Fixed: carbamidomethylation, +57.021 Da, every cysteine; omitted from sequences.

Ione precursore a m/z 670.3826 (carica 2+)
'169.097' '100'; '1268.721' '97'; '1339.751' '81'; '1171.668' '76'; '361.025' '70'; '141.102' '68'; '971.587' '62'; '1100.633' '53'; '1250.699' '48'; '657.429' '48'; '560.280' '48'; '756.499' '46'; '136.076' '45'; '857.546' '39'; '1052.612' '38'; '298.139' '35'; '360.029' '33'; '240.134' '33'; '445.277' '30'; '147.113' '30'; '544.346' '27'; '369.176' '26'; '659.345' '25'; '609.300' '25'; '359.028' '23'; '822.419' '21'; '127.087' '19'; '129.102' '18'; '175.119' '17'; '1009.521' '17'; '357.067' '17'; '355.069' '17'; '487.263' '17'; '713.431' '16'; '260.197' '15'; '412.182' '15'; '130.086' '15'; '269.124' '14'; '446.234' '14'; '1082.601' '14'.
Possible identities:
  APAENTVLVNAIK	secure, 99%
Modifications: none | Chemical formula: C59H102N16O19 | Calculated mass: 1338.7507 Da | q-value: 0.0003 | Neutral mass: 1338.751 Da
Labelled peaks: b2 (169.097), y12 (1268.721), precursor (1339.751), y11 (1171.668), a2 (141.102), y9 (971.587), y10 (1100.633), y12-H2O (1250.699), y6 (657.429), y7 (756.499), y8 (857.546), internal PAE (298.139), b3 (240.134), y4 (445.277), y1 (147.113), y5 (544.346), b4 (369.176), y1-H2O (129.102), y2 (260.197), internal PAEN (412.182), y1-NH3 (130.086)

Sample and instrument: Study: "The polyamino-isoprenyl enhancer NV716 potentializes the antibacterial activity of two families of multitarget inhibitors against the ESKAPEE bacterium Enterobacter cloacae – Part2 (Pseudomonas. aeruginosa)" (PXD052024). Organism of origin: Pseudomonas aeruginosa BWHPSA046. Conditions of this sample: strain: PAO1; material: total cell lysate; extract: streptavidin enrichment of desthiobiotin-clicked proteins. Protein cleavage by trypsin. For these measurements the instrument was Q Exactive Plus. Peaks come from MaxQuant's processed lists, in which most multiply charged fragments are given as 1+.